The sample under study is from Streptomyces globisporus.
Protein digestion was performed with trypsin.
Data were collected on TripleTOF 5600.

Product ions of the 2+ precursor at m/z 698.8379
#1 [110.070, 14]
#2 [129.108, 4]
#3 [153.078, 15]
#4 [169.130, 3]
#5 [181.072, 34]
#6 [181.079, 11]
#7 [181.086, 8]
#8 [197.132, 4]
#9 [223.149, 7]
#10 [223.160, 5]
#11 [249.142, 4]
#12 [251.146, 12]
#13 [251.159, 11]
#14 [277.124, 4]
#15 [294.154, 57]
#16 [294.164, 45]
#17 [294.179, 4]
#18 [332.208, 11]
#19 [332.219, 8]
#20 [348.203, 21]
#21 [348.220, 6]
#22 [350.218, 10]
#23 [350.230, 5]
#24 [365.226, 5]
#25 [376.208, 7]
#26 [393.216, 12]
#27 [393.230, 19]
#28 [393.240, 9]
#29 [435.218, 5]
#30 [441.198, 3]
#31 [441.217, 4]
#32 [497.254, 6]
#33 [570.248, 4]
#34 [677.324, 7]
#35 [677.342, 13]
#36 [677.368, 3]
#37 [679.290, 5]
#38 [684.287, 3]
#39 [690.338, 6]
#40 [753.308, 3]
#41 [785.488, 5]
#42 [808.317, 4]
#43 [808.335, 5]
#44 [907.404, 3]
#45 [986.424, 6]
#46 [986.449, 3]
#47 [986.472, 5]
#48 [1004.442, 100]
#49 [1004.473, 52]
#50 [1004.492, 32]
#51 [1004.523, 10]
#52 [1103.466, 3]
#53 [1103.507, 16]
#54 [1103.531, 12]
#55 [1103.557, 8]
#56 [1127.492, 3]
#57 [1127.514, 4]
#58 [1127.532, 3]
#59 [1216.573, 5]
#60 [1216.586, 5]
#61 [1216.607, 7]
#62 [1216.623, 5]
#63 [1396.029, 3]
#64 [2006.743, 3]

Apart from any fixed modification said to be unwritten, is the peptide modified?
Yes, the peptide is modified: carbamylation on the N-terminus.

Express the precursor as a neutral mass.
In daltons, 1395.661, from (m/z − 1.00728) × 2.

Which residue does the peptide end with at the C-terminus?
Lysine, symbol K.

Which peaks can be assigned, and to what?
435.22 = y4; 679.29 = y6; 808.34 = y7; 907.40 = y8; 1004.44 = y9; 1103.53 = y10; 1216.61 = y11; 181.07 = b1; 294.15 = b2; 393.23 = b3; 986.45 = y9-H2O; 153.08 = a1; 365.23 = a3; 690.34 = parent-NH3++; 441.20 = PVED internal; 684.29 = PVEDEN internal; 110.07 = immonium H

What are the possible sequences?
1. (carb)-HLVPVEDENSSK (prob. 90%)

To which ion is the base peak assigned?
m/z 1004.442: y9, the last 9 residues (PVEDENSSK), charge 1+.